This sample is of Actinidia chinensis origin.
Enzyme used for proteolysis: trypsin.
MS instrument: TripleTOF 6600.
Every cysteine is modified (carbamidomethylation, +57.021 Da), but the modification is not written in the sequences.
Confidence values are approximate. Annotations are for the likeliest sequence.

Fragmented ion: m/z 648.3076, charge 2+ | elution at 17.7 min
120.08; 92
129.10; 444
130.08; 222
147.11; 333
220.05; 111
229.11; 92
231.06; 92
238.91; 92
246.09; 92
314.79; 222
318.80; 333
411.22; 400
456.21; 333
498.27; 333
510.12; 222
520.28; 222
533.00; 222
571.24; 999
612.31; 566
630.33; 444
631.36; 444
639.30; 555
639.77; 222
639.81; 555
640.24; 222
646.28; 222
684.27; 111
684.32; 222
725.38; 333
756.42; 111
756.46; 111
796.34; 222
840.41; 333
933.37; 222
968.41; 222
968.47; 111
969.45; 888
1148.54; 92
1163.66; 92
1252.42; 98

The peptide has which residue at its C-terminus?
That is lysine (K).

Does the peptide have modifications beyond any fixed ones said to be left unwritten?
Yes. Modification entry: cyclisation to pyroglutamate on the N-terminus.

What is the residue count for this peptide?
It contains 11 residues.

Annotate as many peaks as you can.
mz,ion
130.08,y1-17
147.11,y1
411.22,y3
456.21,b4
571.24,b5
639.30,precursor-18^2+
684.32,b6
725.38,y6
840.41,y7
969.45,y8

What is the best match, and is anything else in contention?
[Gln->pyro-Glu]-QSKEDINSTYK
Probability: 0.99
Other candidates: none

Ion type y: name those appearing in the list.
y1, y3, y6, y7 and y8.

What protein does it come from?
Sucrose-phosphate synthase (CEY00_Acc06472, A0A2R6RG28), residues 351 to 361.

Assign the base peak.
What appears at m/z 571.24 is b5, namely the first 5 residues (QSKED), charge 1+.